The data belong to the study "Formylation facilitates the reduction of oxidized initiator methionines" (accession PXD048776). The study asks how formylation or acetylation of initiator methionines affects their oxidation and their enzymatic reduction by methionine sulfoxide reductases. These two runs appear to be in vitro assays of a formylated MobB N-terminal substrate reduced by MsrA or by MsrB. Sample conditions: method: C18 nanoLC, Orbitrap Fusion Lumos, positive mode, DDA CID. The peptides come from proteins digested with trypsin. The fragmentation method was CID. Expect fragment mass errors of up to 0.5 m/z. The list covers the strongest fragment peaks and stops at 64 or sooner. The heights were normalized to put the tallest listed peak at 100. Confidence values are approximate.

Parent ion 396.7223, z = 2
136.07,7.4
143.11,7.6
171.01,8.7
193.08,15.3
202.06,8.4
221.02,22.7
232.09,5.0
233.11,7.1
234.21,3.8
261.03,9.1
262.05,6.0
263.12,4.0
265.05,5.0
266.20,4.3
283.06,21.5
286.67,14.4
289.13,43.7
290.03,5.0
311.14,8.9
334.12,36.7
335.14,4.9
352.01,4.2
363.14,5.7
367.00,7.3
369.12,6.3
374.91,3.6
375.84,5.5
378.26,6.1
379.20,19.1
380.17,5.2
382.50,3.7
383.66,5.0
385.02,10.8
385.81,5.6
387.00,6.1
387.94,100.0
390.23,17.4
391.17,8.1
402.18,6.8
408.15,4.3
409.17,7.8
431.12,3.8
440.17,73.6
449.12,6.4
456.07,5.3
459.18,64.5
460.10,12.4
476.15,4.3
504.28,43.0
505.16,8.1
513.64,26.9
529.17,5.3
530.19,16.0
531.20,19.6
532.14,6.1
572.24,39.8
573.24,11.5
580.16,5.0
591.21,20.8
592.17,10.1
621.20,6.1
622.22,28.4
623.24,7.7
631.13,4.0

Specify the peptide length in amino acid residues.
Number of residues: 8.

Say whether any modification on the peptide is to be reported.
No.

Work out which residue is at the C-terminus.
R (arginine).

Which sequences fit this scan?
{"GYIGIGGR": 0.95}

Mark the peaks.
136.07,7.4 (immonium Y)
143.11,7.6 (?)
171.01,8.7 (?)
193.08,15.3 (a2)
202.06,8.4 (?)
221.02,22.7 (b2)
232.09,5.0 (y2)
233.11,7.1 (?)
234.21,3.8 (?)
261.03,9.1 (?)
262.05,6.0 (?)
263.12,4.0 (?)
265.05,5.0 (?)
266.20,4.3 (?)
283.06,21.5 (?)
286.67,14.4 (y6++)
289.13,43.7 (y3)
290.03,5.0 (?)
311.14,8.9 (?)
334.12,36.7 (b3)
335.14,4.9 (?)
352.01,4.2 (?)
363.14,5.7 (a4)
367.00,7.3 (?)
369.12,6.3 (?)
374.91,3.6 (?)
375.84,5.5 (?)
378.26,6.1 (?)
379.20,19.1 (?)
380.17,5.2 (?)
382.50,3.7 (?)
383.66,5.0 (?)
385.02,10.8 (?)
385.81,5.6 (?)
387.00,6.1 (?)
387.94,100.0 (parent-H2O++)
390.23,17.4 (?)
391.17,8.1 (?)
402.18,6.8 (y4)
408.15,4.3 (?)
409.17,7.8 (?)
431.12,3.8 (?)
440.17,73.6 (?)
449.12,6.4 (?)
456.07,5.3 (?)
459.18,64.5 (y5)
460.10,12.4 (y5 iso1)
476.15,4.3 (?)
504.28,43.0 (b5)
505.16,8.1 (b5 iso1)
513.64,26.9 (?)
529.17,5.3 (?)
530.19,16.0 (?)
531.20,19.6 (?)
532.14,6.1 (?)
572.24,39.8 (y6)
573.24,11.5 (y6 iso1)
580.16,5.0 (?)
591.21,20.8 (?)
592.17,10.1 (?)
621.20,6.1 (?)
622.22,28.4 (?)
623.24,7.7 (?)
631.13,4.0 (?)

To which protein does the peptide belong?
Serine endoprotease DegS (degS, P0AEE4), residues 257 to 264.